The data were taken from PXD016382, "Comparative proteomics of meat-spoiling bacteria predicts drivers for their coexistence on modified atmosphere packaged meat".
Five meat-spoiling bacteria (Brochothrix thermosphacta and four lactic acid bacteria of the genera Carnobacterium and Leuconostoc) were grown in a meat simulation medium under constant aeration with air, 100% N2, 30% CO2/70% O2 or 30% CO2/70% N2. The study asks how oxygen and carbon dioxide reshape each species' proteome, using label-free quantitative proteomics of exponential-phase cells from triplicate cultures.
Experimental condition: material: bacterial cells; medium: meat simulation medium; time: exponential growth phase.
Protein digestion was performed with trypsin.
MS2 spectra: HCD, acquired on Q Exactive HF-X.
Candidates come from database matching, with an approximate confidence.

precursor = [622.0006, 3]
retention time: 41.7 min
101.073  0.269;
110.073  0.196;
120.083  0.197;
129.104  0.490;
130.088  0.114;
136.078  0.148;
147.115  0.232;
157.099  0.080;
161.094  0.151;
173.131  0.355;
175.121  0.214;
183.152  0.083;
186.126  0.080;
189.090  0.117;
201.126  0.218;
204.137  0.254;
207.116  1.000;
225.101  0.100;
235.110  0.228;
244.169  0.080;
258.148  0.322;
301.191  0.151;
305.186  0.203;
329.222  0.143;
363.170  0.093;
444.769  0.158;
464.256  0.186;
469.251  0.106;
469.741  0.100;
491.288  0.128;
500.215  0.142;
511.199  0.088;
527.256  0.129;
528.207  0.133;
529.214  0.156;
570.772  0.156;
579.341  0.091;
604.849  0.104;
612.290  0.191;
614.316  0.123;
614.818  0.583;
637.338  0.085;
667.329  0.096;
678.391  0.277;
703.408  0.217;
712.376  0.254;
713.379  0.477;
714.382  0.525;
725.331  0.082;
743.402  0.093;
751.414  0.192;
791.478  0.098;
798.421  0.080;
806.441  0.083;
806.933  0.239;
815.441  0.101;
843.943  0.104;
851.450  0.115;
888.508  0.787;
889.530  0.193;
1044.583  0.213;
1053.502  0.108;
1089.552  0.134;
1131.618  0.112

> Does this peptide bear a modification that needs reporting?
None to report.

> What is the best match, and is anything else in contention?
SFQGANKNEPLTIYGPK
Posterior probability: 0.99
Lower-ranked matches: -

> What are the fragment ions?
101.073: immonium Q | 120.083: immonium F | 129.104: y1-H2O | 130.088: y1-NH3 | 136.078: immonium Y | 147.115: y1 | 207.116: a2 | 235.110: b2 | 244.169: y2 | 301.191: y3 | 363.170: b3 | 444.769: y8(2+) | 464.256: y4 | 678.391: y6 | 751.414: y14(2+) | 791.478: y7 | 806.441: y15-H2O(2+) | 806.933: y15-NH3(2+) | 815.441: y15(2+) | 1131.618: y10